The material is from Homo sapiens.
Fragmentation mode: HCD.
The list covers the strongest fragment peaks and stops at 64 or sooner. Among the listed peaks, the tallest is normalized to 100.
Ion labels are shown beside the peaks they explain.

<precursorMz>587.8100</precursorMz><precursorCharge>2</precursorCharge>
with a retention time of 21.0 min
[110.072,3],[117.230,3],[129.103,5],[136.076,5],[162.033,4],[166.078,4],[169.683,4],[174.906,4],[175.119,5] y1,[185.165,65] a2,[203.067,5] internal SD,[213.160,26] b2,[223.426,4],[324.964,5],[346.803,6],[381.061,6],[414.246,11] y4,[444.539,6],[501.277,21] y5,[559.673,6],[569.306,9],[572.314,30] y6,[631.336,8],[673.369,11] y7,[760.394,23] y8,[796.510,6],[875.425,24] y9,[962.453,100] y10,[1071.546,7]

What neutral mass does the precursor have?
From (m/z − 1.00728) × 2 we get 1173.605 Da.

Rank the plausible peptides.
VLSDSTASPAAR
Confidence in the match: firm
Alternatives: none